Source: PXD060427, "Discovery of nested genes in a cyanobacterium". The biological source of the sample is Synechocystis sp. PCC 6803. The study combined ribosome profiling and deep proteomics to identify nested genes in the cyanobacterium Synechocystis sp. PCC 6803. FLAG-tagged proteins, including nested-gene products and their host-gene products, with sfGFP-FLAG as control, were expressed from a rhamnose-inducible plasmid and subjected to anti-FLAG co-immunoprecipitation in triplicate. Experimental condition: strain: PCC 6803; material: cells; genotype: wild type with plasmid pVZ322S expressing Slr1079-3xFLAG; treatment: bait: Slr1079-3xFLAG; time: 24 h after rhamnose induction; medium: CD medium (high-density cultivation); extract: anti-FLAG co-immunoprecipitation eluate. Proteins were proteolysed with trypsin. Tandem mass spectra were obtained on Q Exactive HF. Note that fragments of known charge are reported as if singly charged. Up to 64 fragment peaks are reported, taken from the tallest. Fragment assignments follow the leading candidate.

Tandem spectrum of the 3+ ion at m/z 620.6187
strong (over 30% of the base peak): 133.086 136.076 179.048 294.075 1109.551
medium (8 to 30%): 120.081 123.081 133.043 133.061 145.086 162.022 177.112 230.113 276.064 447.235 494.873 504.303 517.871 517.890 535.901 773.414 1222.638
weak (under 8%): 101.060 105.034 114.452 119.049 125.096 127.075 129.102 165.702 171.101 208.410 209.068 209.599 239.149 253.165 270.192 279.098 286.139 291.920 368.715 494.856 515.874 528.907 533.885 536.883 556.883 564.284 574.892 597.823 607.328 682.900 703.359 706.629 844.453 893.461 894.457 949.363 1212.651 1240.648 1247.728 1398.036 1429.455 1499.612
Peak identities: 179.048 [y1], 294.075 [y2], 270.192 [b2], 504.303 [b4], 893.461 [b7], 447.235 [b7 2+], 564.284 [b9 2+], 1240.648 [b10], 276.064 [y2-H2O], 253.165 [b2-NH3], 1109.551 [b9-H2O], 1222.638 [b10-H2O], 1212.651 [a10], 279.098 [internal YD], 120.081 [immonium F], 133.043 [immonium C(cam)], 136.076 [immonium Y], 894.457 [b7 isotope]
Sequences that fit:
1. LRPHPYEFSLYYDC[Carbamidomethyl] [secure, 99%]
Mods: carbamidomethylation on C14 | Theoretical neutral mass: 1858.8349 Da | Bond coverage: 7 of 13 | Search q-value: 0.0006 | Order not shown by the fragments: L1-R2, P3-H4, P5-E7, F8-S9